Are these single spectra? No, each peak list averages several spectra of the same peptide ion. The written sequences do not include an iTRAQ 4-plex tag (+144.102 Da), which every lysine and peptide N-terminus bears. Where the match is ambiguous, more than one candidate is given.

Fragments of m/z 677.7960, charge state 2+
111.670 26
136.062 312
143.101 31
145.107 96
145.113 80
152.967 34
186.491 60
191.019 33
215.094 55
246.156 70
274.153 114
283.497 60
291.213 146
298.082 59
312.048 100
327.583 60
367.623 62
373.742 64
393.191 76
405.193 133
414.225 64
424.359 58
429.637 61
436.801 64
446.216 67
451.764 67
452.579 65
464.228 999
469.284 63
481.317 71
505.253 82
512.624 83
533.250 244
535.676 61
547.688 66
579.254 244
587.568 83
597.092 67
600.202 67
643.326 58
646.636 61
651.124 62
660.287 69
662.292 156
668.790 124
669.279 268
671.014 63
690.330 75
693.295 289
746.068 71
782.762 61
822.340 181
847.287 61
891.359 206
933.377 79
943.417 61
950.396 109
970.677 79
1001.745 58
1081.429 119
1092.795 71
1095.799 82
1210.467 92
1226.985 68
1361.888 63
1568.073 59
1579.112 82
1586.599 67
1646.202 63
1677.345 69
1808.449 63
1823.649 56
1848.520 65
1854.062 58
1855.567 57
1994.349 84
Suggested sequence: EMQENDASMR
How sure: 0.99
Modified residues: only the fixed ones | Elemental formula: C49[13C]3H87N16[15N]O21S2 | Residues whose order the peaks leave open: S8-R10
Peaks accounted for: cleaved tag (145.107); a1+ (246.156); b1+ (274.153); y3+ (393.191); b2+ (405.193); y4-H2O+ (446.216); y4+ (464.228); a3+ (505.253); b3+ (533.250); y5+ (579.254); b4+ (662.292); p-H2O++ (668.790); p-NH3++ (669.279); y6+ (693.295); y7+ (822.340); b6+ (891.359); y8-NH3+ (933.377); y8+ (950.396); y9+ (1081.429)

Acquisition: Organism(s): Plasmodium falciparum. Fragmentation mode: HCD.